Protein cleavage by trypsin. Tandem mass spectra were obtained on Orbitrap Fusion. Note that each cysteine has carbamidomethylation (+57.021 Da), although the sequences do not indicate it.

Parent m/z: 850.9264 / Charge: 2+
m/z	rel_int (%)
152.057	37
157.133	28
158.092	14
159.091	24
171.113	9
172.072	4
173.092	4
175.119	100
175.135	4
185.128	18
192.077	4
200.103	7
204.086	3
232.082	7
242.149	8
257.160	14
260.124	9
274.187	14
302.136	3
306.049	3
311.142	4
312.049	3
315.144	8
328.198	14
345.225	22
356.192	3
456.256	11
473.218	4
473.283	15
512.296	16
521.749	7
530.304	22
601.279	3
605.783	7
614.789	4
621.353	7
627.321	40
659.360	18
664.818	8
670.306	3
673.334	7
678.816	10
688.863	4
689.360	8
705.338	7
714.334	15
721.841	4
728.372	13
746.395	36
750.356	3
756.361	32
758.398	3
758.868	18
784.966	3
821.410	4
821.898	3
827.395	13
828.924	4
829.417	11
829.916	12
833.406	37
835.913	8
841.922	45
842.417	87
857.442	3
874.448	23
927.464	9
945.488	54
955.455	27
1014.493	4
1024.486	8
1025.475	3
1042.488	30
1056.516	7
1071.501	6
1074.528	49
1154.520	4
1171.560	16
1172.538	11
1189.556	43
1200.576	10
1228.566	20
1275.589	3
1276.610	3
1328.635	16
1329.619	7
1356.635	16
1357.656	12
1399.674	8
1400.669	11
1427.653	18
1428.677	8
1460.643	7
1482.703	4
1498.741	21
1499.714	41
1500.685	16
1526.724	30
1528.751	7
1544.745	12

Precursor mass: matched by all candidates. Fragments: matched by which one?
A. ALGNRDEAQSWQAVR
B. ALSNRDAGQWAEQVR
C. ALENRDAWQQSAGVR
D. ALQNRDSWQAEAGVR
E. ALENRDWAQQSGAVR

Answer: A
Matched b and y ion counts: 29 for A, 8 for B, 7 for C, 7 for D and 10 for E.

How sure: almost certain, 99%
Identified fragments: y1 = 175.119 | precursor-NH3²⁺ = 842.417 | y8 = 945.488 | y9 = 1074.528 | precursor-H2O²⁺ = 841.922 | y10 = 1189.556 | y13-NH3 = 1499.714 | b6 = 627.321 | y6 = 746.395 | b7 = 756.361 | b10 = 1042.488 | b14 = 1526.724 | a2 = 157.133 | b9 = 955.455 | immonium W = 159.091 | y7 = 874.448 | y3 = 345.225 | a14 = 1498.741 | b11 = 1228.566 | y5 = 659.360 | b13 = 1427.653 | y13²⁺ = 758.868 | b2 = 185.128 | y11-NH3 = 1328.635 | b12 = 1356.635 | b5 = 512.296 | y10-H2O = 1171.560 | y4 = 473.283 | b13²⁺ = 714.334 | y2-NH3 = 257.160 | y3-NH3 = 328.198 | y1-NH3 = 158.092 | y2 = 274.187 | b8 = 827.395 | y6-H2O = 728.372 | y10-NH3 = 1172.538 | y4-NH3 = 456.256 | a13+i = 1400.669 | b12²⁺ = 678.816 | a11 = 1200.576 | a9 = 927.464 | internal-LG = 171.113 | a13 = 1399.674 | b10-H2O = 1024.486 | y11-NH3²⁺ = 664.818 | internal-WQ = 315.144 | b3 = 242.149 | internal-AQ = 200.103 | b10²⁺ = 521.749 | y9-H2O = 1056.516 | b13-H2O²⁺ = 705.338 | y11²⁺ = 673.334 | b11-H2O²⁺ = 605.783 | internal-GN = 172.072 | b11²⁺ = 614.789 | y12-NH3²⁺ = 721.841 | a10 = 1014.493 | y13-NH3²⁺ = 750.356 | b10-NH3 = 1025.475 | b12-NH3²⁺ = 670.306 | b4 = 356.192